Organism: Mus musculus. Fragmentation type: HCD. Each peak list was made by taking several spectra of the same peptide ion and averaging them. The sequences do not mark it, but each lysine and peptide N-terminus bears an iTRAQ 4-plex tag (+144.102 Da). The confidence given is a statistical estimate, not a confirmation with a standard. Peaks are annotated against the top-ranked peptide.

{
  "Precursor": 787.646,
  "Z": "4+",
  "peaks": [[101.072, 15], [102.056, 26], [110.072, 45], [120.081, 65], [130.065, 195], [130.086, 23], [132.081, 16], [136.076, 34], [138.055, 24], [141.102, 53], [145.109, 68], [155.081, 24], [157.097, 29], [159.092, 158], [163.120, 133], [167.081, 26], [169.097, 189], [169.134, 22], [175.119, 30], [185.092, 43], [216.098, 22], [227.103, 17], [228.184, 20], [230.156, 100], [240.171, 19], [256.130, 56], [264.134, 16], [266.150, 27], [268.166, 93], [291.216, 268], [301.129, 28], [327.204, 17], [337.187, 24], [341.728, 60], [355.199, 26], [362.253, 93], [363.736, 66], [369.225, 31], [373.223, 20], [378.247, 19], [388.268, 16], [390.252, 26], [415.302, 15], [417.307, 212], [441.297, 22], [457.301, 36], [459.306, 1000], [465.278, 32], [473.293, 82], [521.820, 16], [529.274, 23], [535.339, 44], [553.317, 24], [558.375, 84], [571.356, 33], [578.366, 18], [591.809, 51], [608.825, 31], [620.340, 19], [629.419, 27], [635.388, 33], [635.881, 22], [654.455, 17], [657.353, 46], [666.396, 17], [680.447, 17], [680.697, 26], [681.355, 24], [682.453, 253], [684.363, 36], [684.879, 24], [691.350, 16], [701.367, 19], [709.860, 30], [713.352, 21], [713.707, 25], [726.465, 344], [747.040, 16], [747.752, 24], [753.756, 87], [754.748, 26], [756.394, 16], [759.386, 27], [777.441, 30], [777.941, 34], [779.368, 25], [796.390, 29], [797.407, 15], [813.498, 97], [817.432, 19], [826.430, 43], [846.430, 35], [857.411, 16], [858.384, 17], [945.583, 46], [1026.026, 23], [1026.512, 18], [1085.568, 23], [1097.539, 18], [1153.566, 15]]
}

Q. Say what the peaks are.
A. 291.216 [y1]; 362.253 [y2]; 459.306 [y3]; 230.156 [y3++]; 558.375 [y4]; 726.465 [y6]; 363.736 [y6++]; 813.498 [y7]; 417.307 [b1]; 682.453 [b4]; 341.728 [b4++]; 390.252 [b5++]; 620.340 [b9++]; 441.297 [y3-H2O]; 945.583 [b7-H3PO4]; 473.293 [b7-H3PO4++]; 521.820 [b8-H3PO4++]; 571.356 [b9-H3PO4++]; 635.388 [b10-H3PO4++]; 826.430 [b13-H3PO4++]; 654.455 [a4]; 141.102 [int. PA-CO]; 157.097 [int. PS-CO]; 167.081 [int. PS-H2O]; 169.097 [int. PA]; 185.092 [int. PS]; 216.098 [int. QS]; 256.130 [int. SPA]; 266.150 [int. PPA]; 268.166 [int. PAV]; 301.129 [int. NW]; 355.199 [int. SPAV]; 101.072 [Imm-Q]; 159.092 [Imm-W]; 145.109 [cleaved tag]; 635.881 [b10-H3PO4++ 13C]

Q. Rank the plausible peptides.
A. KPPAPPS[Phospho]PVQSQS[Phospho]PSTNWSPAVPAK (0.85) or KPPAPPS[Phospho]PVQS[Phospho]QSPSTNWSPAVPAK (0.10)

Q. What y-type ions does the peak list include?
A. y1, y2, y3, y4, y6 and y7.

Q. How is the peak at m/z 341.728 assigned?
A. mz=341.728; ion=b4++; description=the first 4 residues (KPPA), charge 2+

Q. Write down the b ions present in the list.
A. b1, b4, b5 and b9.

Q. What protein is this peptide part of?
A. Serine/arginine repetitive matrix protein 1 (Srrm1, Q52KI8), residues 804 to 828.